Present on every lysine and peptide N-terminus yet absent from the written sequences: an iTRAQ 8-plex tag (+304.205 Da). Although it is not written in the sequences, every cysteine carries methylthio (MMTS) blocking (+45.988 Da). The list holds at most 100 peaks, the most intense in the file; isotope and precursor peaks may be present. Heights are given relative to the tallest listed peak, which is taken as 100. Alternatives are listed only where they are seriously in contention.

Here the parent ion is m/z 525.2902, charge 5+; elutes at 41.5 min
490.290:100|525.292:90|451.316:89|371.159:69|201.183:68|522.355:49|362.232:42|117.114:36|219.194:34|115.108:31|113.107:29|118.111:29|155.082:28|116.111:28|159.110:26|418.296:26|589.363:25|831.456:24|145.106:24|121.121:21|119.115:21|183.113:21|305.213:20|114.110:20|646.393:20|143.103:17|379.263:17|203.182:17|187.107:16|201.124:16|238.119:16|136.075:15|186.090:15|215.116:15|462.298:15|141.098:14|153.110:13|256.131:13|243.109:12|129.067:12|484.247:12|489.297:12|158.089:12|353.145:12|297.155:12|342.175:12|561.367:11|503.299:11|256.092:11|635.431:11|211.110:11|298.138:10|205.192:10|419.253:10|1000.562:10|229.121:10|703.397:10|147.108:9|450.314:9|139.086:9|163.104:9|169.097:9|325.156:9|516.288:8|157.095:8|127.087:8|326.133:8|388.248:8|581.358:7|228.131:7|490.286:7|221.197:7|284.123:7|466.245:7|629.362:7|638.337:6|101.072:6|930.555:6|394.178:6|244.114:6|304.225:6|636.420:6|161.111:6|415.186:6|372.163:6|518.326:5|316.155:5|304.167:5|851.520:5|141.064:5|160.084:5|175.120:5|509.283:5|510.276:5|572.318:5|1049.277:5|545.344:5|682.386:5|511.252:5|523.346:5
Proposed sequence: GQVGGQVSVEVDSAPGTDLAK (0.99)
Chemical formula: C98[13C]14H188N30[15N]2O39
Calculated mass: 2621.4122 Da
Explained intensity: 41%
Cleavages seen: 11 of 20
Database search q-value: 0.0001
Source protein: Keratin, type I cytoskeletal 19 (KRT19, P08727)
Residues: 227-247
Protein's organism: Homo sapiens
Residues the ladder does not order: V7-A14, P15-G16, T17-D18
Peaks accounted for: {"101.072": "imm. Q", "113.107": "reporter ion", "114.110": "reporter ion", "115.108": "reporter ion", "116.111": "reporter ion", "117.114": "reporter ion", "118.111": "reporter ion", "119.115": "reporter ion", "121.121": "reporter ion", "243.109": "internal-GGQ", "305.213": "tag ion", "342.175": "internal-QVGG", "362.232": "b1", "451.316": "y1", "462.298": "a2", "490.290": "b2", "503.299": "y7^2", "522.355": "y2", "561.367": "a3", "589.363": "b3", "629.362": "b4-NH3", "635.431": "y3", "646.393": "b4", "703.397": "b5", "831.456": "b6", "851.520": "y5"}

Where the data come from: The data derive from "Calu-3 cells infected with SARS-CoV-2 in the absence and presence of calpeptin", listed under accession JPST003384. Biological source: Homo sapiens. The sample: strain: Calu-3; material: cells. Proteins were subjected to digestion with trypsin. These spectra were measured on TripleTOF 5600.